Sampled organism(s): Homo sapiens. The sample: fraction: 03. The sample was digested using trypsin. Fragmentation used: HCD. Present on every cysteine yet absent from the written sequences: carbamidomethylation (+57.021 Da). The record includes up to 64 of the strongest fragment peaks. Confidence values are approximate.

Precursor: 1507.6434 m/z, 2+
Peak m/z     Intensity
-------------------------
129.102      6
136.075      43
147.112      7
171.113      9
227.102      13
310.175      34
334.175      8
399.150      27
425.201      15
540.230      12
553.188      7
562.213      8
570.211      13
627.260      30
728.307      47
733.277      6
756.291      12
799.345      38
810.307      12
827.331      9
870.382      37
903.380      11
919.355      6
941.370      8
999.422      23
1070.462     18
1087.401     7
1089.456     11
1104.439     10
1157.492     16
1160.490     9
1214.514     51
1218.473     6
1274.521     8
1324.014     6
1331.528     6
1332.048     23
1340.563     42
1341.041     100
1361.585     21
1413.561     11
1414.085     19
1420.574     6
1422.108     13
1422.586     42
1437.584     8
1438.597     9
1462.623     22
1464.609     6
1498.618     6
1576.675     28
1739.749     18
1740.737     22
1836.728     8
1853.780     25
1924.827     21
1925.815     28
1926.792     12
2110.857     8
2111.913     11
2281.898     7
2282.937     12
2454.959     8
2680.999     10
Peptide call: AVYPEGDGNWANYNTFGSAEAATSDDYK with an M+1 precursor
Confidence: 90%
Runners-up: n/a
Elemental formula: C132H181N33O49 | Calculated monoisotopic mass: 3012.2686 Da | From protein: Intelectin-1 (ITLN1, Q8WWA0)
What each peak is: y1-H2O 129.102, Y immonium 136.075, y1 147.112, b2 171.113, int PE 227.102, y2 310.175, b3 334.175, int PEGD 399.150, y3 425.201, y4 540.230, int PEGDGN 570.211, y5 627.260, y6 728.307, y7 799.345, y8 870.382, b9 903.380, y9 999.422, y10 1070.462, b10 1089.456, y11 1157.492, b11 1160.490, y12 1214.514, y25-NH3²⁺ 1332.048, y25²⁺ 1340.563, y13 1361.585, y26-NH3²⁺ 1413.561, b13-NH3 1420.574, y14 1462.623, precursor-NH3²⁺ 1498.618, y15 1576.675, y16 1739.749, y17 1853.780, y18 1924.827, b18-H2O 1925.815, b18-NH3 1926.792